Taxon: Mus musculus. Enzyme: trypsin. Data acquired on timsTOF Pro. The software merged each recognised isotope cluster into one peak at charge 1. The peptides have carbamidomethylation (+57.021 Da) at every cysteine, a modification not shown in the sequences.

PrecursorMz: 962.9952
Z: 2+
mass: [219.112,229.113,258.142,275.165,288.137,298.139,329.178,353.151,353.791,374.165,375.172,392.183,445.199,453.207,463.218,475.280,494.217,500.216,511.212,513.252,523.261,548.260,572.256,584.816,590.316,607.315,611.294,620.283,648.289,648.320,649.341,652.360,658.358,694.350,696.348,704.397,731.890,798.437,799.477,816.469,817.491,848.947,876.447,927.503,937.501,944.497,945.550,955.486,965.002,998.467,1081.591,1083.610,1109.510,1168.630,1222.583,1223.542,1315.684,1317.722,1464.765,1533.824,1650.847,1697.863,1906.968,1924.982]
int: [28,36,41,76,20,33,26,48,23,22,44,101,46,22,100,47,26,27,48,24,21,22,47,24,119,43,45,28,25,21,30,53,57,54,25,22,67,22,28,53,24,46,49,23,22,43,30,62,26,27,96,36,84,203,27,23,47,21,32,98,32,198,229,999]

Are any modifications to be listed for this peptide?
No, none to report.

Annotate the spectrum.
1924.982: precursor, 1168.630: y10, 590.316: y5, 392.183: b3, 463.218: b4, 1533.824: y13, 1081.591: y9, 1109.510: b9, 731.890: y12^2+, 658.358: y11^2+, 816.469: y7, 475.280: y4, 1315.684: y11, 848.947: y14^2+, 258.142: y2-17, 1650.847: b14, 649.341: y11-18^2+, 1222.583: b10, 584.816: y10^2+, 927.503: y8-17, 374.165: b3-18

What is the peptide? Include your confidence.
EVYAFFSHQLLDSLQK
How sure: 0.99

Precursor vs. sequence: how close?
m/z calculated: 962.9938. Resulting error: +1.4 ppm.